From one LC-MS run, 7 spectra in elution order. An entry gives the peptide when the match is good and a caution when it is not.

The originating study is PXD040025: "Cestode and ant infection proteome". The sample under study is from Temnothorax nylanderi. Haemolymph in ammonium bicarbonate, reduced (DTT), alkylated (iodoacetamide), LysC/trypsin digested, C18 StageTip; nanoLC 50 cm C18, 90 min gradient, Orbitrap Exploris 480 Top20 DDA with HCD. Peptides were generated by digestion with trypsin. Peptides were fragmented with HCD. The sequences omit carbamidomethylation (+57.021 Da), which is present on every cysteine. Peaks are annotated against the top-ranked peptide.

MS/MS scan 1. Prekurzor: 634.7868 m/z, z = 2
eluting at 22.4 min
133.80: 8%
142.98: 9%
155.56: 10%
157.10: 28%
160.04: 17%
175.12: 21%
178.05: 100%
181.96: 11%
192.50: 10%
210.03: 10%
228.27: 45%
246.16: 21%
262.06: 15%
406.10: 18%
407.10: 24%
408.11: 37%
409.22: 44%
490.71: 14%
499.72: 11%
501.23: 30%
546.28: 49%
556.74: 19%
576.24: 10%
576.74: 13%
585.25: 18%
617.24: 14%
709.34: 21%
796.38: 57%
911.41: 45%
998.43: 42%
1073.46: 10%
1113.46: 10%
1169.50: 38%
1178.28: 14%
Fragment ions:
175.12 y1 +R
246.16 y2 +A
409.22 y3 +Y
546.28 y4 +H
709.34 y5 +Y
796.38 y6 +S
911.41 y7 +D
998.43 y8 +S
499.72 y8^2
556.74 y9^2 +N
1169.50 y10 +G
585.25 y10^2
157.10 b2 +VG
490.71 y8-H2O^2
576.24 y10-H2O^2
576.74 y10-NH3^2
Candidates, best first:
1) VGNSDSYHYAR | 99%

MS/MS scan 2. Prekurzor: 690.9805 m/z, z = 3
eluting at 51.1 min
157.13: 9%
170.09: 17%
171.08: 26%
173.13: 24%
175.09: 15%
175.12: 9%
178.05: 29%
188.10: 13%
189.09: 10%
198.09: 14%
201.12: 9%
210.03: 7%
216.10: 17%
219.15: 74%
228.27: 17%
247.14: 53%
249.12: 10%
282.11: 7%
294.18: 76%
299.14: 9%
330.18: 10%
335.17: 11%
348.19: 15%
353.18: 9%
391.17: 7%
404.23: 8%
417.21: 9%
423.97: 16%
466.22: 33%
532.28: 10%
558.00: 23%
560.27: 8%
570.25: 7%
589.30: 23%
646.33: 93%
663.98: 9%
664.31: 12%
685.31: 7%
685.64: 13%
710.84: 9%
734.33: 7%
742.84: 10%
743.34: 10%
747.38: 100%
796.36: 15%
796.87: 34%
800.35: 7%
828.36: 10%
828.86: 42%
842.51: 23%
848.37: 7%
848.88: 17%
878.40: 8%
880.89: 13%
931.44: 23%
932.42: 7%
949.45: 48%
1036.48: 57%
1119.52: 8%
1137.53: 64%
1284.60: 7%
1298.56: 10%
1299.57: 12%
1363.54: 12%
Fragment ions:
294.18 y2 +FK
335.17 y5^2 +M(ox)LD
828.36 y14^2
216.10 b2 +QS
796.36 y14-CH4SO^2
198.09 b2-H2O
299.14 b3-H2O
570.25 b6-H2O
188.10 a2
685.31 prec-NH3^3
685.64 prec-NH3^3+i
Candidates, best first:
1) QSTVGDCNTERPGM(ox)LDFK | 60%

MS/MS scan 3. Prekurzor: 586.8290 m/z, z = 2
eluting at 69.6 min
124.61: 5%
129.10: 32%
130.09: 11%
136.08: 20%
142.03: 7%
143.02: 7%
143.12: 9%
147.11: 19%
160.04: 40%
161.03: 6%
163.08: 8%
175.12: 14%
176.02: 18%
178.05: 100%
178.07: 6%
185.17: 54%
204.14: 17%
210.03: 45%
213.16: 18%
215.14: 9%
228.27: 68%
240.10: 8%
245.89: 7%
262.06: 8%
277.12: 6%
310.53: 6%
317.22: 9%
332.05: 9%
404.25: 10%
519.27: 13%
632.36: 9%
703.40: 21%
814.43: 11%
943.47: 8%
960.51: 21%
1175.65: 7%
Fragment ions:
147.11 y1 +K
204.14 y2 +G
317.22 y3 +I
404.25 y4 +S
519.27 y5 +D
632.36 y6 +L
703.40 y7 +A
960.51 y9 +EQ
213.16 b2 +VL
129.10 y1-H2O
130.09 y1-NH3
814.43 y8-NH3
943.47 y9-NH3
185.17 a2
Candidates, best first:
1) VLEQALDSIGK | 99%

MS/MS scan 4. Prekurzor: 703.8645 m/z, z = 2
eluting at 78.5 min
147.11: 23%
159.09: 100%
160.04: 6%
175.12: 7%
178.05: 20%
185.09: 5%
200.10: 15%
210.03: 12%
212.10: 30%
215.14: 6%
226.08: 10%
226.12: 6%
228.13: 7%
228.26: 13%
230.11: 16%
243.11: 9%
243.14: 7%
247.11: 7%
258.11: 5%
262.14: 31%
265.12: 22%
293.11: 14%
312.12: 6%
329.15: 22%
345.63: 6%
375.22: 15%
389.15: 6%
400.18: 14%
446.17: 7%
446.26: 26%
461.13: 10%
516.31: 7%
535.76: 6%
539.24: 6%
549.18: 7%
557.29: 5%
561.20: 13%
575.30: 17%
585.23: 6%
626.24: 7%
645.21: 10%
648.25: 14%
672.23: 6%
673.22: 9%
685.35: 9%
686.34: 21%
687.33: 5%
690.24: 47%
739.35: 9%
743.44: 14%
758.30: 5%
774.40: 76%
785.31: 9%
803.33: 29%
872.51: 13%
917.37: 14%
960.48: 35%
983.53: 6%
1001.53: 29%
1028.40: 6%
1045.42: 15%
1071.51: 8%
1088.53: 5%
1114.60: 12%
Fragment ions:
175.12 y1 +R
516.31 y4 +ELV
743.44 y6 +NI
1001.53 y8 +EE
1114.60 y9 +I
293.11 b2 +EY
983.53 y8-H2O
265.12 a2
Candidates, best first:
1) EYIEENIELVR | 90%

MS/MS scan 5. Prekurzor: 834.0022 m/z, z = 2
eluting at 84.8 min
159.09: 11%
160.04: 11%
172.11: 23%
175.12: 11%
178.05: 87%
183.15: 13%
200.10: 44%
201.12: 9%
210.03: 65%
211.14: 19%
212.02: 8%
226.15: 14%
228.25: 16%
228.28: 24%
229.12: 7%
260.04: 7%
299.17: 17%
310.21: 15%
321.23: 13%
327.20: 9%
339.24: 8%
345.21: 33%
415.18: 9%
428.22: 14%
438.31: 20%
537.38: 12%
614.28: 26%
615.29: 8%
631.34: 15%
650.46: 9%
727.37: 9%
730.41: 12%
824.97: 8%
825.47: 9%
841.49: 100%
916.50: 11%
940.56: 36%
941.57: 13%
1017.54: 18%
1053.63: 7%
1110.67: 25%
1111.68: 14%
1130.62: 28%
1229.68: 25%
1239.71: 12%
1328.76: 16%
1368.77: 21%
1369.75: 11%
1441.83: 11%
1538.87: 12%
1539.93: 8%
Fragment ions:
345.21 y3 +PTK
631.34 y6 +GTQ
730.41 y7 +V
916.50 y8 +W
1017.54 y9 +T
1130.62 y10 +L
1229.68 y11 +V
1328.76 y12 +V
1441.83 y13 +I
1538.87 y14 +P
226.15 b2 +KP
339.24 b3 +I
438.31 b4 +V
537.38 b5 +V
650.46 b6 +L
327.20 y3-H2O
321.23 b3-H2O
310.21 internal-PIV
428.22 internal-TQPT
159.09 immonium W
Candidates, best first:
1) KPIVVLTWVGTQPTK | 99%

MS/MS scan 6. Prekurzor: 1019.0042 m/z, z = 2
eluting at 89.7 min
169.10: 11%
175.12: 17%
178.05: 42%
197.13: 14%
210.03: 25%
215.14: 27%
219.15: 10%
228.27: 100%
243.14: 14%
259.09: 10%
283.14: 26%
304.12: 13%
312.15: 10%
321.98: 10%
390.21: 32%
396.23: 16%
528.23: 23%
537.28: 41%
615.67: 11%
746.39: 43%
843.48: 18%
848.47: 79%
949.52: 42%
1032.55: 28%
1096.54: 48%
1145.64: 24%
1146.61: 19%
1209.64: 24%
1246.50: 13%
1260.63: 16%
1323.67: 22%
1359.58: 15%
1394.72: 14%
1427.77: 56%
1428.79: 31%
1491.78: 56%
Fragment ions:
175.12 y1 +R
390.21 y3 +SQ
537.28 y4 +F
848.47 y7 +PTI
949.52 y8 +T
1096.54 y9 +M(ox)
1209.64 y10 +L
1323.67 y11 +N
1394.72 y12 +A
1491.78 y13 +P
746.39 y13^2
243.14 b2 +EL
1032.55 y9-CH4SO
1145.64 y10-CH4SO
1427.77 y13-CH4SO
312.15 b3-H2O
528.23 b5-H2O
215.14 a2
169.10 internal-PA
283.14 internal-PAN
304.12 internal-SDT
396.23 internal-PANL
Candidates, best first:
1) ELSDTPANLM(ox)TPTIFSQR | 99%

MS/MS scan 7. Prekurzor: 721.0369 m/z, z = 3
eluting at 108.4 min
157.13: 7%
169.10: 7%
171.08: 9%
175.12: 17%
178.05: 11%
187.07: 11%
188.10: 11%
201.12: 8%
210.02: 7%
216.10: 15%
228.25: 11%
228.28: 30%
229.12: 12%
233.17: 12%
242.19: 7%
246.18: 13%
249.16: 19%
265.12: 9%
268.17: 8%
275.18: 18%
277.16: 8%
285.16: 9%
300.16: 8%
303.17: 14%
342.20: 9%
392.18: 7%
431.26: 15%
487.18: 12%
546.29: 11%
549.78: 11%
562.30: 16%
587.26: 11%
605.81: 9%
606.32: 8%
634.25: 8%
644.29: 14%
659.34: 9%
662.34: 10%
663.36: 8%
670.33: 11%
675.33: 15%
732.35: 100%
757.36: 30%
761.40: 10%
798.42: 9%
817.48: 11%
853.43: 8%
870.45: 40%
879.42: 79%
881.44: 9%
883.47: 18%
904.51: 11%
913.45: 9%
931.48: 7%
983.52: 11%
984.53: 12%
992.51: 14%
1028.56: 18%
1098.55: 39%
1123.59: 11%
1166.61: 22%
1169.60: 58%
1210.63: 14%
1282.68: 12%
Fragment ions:
246.18 y2 +VK
431.26 y4 +NA
546.29 y5 +D
675.33 y6 +E
732.35 y7 +G
879.42 y8 +F
992.51 y9 +L
216.10 b2 +NT
587.26 b5 +SFH
644.29 b6 +G
757.36 b7 +I
870.45 b8 +L
983.52 b9 +L
1098.55 b10 +D
549.78 b10^2
1169.60 b11 +A
1282.68 b12 +L
188.10 a2
187.07 internal-DA
201.12 internal-LD-CO
229.12 internal-LD
285.16 internal-NAV
300.16 internal-LDA
342.20 internal-LLD
984.53 b9+i
Candidates, best first:
1) NTSFHGILLDALFGEDNAVK | 99%